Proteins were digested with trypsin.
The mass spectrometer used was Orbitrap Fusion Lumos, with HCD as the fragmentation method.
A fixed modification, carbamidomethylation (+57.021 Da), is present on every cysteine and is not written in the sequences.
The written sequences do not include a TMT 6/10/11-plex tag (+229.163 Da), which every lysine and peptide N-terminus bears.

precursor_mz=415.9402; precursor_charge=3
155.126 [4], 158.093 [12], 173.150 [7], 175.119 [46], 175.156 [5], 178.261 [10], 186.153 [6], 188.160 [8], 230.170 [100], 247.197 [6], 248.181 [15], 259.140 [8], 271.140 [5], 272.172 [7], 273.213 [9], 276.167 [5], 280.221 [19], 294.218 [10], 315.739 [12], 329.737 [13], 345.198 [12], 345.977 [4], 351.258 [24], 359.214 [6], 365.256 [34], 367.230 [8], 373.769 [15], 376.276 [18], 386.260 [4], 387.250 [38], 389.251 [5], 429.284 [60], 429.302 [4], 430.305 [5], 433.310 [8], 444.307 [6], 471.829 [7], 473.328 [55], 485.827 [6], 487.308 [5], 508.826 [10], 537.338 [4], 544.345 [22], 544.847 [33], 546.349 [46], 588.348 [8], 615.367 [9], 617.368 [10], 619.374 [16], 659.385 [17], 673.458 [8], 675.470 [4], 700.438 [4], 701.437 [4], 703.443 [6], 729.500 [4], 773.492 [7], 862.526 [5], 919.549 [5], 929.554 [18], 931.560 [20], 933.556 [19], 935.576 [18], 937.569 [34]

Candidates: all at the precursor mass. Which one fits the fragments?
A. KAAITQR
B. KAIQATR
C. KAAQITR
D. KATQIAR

Candidate C. Matches among the b and y ions: 7 for A, 7 for B, 11 for C and 6 for D.

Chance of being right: 99%
Fragment annotation:
158.093,y1-17
175.119,y1
230.170,cleaved tag
259.140,y2-17
271.140,AAQ internal
276.167,y2
294.218,b1^2
329.737,b2^2
365.256,b3^2
389.251,y3
429.284,b4^2
485.827,b5^2
588.348,y5
659.385,y6
729.500,b3